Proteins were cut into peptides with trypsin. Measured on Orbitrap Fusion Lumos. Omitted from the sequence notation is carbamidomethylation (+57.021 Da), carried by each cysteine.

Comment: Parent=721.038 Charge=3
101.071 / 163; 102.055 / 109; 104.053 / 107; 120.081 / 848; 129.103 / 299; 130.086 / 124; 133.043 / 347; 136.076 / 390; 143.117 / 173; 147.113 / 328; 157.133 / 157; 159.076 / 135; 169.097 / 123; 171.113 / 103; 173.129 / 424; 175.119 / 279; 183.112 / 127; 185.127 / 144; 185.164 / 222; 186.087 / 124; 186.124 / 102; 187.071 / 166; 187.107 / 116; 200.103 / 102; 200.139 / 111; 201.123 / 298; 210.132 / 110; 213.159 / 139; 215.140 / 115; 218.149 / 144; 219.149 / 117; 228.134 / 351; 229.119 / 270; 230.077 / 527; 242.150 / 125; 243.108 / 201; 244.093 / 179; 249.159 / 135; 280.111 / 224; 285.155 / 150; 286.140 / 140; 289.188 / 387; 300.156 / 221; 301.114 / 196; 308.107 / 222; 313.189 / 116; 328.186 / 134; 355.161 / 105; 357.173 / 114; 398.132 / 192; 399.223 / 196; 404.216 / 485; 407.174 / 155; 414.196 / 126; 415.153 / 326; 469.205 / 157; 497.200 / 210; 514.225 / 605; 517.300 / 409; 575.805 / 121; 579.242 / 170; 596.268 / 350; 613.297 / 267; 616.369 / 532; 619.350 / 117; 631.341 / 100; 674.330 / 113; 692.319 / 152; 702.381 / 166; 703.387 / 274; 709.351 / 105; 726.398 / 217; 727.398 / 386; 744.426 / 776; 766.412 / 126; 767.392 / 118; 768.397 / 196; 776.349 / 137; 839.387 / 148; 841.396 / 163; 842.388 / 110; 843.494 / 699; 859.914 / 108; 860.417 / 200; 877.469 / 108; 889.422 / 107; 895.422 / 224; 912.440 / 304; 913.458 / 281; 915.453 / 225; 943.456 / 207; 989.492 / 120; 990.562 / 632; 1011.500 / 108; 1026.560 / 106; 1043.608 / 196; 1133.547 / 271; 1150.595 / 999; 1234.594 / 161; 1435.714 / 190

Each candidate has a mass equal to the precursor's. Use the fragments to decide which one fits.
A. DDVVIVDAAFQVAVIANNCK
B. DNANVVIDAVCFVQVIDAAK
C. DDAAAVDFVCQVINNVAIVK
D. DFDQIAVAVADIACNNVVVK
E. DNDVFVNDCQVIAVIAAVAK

Choose B, DNANVVIDAVCFVQVIDAAK.

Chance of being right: 99%
Peak identities: y1 at 147.113; y2 at 218.149; y3 at 289.188; y4 at 404.216; y5 at 517.300; y6 at 616.369; y7 at 744.426; y8 at 843.494; y9 at 990.562; y10 at 1150.595; y10^2 at 575.805; y13 at 1435.714; b2 at 230.077; b3 at 301.114; b4 at 415.153; b5 at 514.225; b6 at 613.297; b8 at 841.396; b9 at 912.440; b10 at 1011.500; y1-H2O at 129.103; y1-NH3 at 130.086; y2-H2O at 200.139; y2-NH3 at 201.123; y7-NH3 at 727.398; y10-NH3 at 1133.547; b4-NH3 at 398.132; b5-NH3 at 497.200; b6-NH3 at 596.268; b7-NH3 at 709.351; b9-NH3 at 895.422; int. AV-CO at 143.117; int. DA-CO at 159.076; int. AV at 171.113; int. VI-CO at 185.164; int. NA at 186.087; int. DA at 187.071; int. VI at 213.159; int. VQ at 228.134; int. ID at 229.119; int. CF-CO at 280.111; int. ANV at 285.155; int. DAV at 286.140; int. IDA at 300.156; int. CF at 308.107; int. NVV at 313.189; int. VID at 328.186; int. VIDA at 399.223; int. VCF at 407.174; immonium Q at 101.071; immonium F at 120.081; immonium C(cam) at 133.043